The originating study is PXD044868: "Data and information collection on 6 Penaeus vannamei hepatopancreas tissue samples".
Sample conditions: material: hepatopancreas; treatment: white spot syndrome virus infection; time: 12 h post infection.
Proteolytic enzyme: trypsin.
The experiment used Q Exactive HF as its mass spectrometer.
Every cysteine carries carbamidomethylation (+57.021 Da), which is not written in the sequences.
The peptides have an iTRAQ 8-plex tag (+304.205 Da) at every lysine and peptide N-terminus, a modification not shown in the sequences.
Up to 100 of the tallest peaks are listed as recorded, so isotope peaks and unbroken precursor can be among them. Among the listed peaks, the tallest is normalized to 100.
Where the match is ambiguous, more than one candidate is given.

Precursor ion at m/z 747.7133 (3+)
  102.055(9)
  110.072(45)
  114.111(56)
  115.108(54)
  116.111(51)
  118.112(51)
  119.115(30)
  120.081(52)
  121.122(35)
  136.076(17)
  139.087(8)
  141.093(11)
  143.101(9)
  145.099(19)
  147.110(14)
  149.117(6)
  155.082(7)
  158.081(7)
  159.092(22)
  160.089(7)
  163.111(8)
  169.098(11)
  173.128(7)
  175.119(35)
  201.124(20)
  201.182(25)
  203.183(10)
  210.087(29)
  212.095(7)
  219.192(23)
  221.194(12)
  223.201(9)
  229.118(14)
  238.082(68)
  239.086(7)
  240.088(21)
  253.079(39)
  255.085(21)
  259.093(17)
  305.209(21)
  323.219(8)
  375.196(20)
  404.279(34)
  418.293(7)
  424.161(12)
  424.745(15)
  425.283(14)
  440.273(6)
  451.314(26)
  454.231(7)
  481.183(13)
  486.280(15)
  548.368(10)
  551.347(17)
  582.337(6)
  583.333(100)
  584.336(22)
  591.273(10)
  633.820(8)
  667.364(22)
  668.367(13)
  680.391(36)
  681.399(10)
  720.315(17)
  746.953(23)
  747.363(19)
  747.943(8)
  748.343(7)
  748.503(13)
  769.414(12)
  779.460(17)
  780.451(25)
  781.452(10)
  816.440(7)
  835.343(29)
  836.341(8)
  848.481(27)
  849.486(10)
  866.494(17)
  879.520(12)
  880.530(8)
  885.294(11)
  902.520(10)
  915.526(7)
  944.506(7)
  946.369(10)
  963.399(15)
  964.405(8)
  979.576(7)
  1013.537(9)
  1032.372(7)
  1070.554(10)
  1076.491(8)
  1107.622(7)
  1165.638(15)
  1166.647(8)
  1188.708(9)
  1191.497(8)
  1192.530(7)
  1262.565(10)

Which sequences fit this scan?
1) VFEVSLADLQN[Deamidated]ETDAER	firm

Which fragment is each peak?
imm. E 102.055, reporter 114.111, reporter 115.108, reporter 116.111, reporter 118.112, reporter 119.115, reporter 121.122, y1 175.119, y3 375.196, b1 404.279, b2 551.347, y5 591.273, b3 680.391, b3 iso1 681.399, y6 720.315, b4 779.460, y7 835.343, y7 iso1 836.341, b5-H2O 848.481, b5-H2O iso1 849.486, b5 866.494, y8-NH3 946.369, y8 963.399, y8 iso1 964.405, b6 979.576, y9 1076.491, b8 1165.638, b8 iso1 1166.647, y10 1191.497, y11 1262.565

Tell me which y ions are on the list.
y1, y3, y5, y6, y7, y8, y9, y10 and y11.

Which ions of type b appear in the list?
b1, b2, b3, b4, b5, b6 and b8.

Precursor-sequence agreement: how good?
m/z calculated: 747.7111. Resulting error: +2.9 ppm.

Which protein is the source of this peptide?
Small ribosomal subunit protein eS1 (C7M84_002597, A0A3R7MJX1), residues 66 to 82.